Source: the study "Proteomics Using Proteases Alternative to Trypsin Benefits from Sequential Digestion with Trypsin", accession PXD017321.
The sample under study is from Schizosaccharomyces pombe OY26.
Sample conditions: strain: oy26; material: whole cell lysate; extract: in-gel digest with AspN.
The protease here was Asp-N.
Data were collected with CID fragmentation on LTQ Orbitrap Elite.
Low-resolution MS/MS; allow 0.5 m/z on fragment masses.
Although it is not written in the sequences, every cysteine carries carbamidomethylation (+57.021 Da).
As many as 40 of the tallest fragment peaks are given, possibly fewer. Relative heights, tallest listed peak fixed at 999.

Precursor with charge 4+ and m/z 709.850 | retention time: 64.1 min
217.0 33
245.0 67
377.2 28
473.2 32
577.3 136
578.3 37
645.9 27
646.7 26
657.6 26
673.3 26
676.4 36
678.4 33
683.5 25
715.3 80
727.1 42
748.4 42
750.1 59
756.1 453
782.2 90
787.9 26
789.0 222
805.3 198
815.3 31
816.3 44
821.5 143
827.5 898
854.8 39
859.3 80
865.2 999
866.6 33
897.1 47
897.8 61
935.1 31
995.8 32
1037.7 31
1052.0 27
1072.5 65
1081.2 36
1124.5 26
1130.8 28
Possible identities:
* DEIDVSIEKAQPHHLGSCGSVTVTKE (prob. 99%)
PTMs: only the fixed ones
Chemical formula: C119H194N34O44S
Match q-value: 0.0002
Protein: Heat shock protein 60, mitochondrial (hsp60, Q09864)
Protein positions: 334-359
Taxon: Schizosaccharomyces pombe
Neutral mass: 2835.371 Da
Order not fixed by the main ion series: D1-E2, V5-Q11, P12-L15, G16-G19, T22-V23, T24-E26
Assignments: 377.2 is y3 | 577.3 is y5 | 676.4 is y6 | 1124.5 is y11 | 805.3 is y15++ | 789.0 is y22+++ | 827.5 is y23+++ | 865.2 is y24+++ | 245.0 is b2 | 473.2 is b4 | 1037.7 is b19++ | 1130.8 is b21++ | 715.3 is b20-H2O+++ or b20-NH3+++ | 756.1 is y21+++ or y14++ | 782.2 is b22-NH3+++ or b22-H2O+++ | 578.3 is y5 isotope